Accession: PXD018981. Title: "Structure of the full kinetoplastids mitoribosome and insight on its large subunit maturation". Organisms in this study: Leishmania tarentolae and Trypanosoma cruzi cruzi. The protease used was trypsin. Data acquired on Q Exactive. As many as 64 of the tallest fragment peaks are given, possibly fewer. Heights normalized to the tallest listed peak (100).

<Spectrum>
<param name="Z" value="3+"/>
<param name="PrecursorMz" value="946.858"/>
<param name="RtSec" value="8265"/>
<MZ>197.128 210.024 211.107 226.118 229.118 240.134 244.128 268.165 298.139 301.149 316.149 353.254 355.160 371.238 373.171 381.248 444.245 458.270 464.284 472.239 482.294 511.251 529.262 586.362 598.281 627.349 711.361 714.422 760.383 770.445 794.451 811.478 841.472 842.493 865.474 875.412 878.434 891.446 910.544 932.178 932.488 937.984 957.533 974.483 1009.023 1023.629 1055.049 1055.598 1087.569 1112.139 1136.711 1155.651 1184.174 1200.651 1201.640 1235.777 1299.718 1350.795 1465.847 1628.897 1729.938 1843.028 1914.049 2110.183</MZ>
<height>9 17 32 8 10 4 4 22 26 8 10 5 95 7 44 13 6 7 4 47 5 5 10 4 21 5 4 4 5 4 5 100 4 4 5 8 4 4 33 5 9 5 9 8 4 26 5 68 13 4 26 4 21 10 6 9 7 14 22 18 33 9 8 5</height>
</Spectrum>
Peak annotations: 371.238 (y3) | 458.270 (y4) | 586.362 (y5) | 714.422 (y6) | 811.478 (y7) | 910.544 (y8) | 1023.629 (y9) | 1136.711 (y10) | 1235.777 (y11) | 1350.795 (y12) | 1465.847 (y13) | 1628.897 (y14) | 1729.938 (y15) | 865.474 (y15++) | 1843.028 (y16) | 1914.049 (y17) | 957.533 (y17++) | 2110.183 (y19) | 1055.598 (y19++) | 1112.139 (y20++) | 1155.651 (y21++) | 1184.174 (y22++) | 229.118 (b2) | 316.149 (b3) | 373.171 (b4) | 472.239 (b5) | 529.262 (b6) | 794.451 (y7-NH3) | 211.107 (b2-H2O) | 298.139 (b3-H2O) | 355.160 (b4-H2O) | 511.251 (b6-H2O) | 598.281 (b7-H2O) | 711.361 (b8-H2O) | 444.245 (a5) | 197.128 (int PV) | 226.118 (int PQ) | 244.128 (int VSG) | 268.165 (int PVA) | 301.149 (int SGVG) | 381.248 (int IPVA) | 482.294 (int PVALT)
Proposed peptide: (ac)-SVSGVGSIPVALTYDDVLLVPQKSPVR
ID confidence: 99%
Close rivals: -
Formula: C128H212N32O40; Calculated monoisotopic mass: 2837.5539 Da; Explained intensity: 85%; Bonds covered: 22 of 26; Protein match: GMP reductase (GMPR, A0A2V2VEC8); Species: Trypanosoma cruzi; Order not shown by the fragments: S1-V2, P9-V10, P25-R27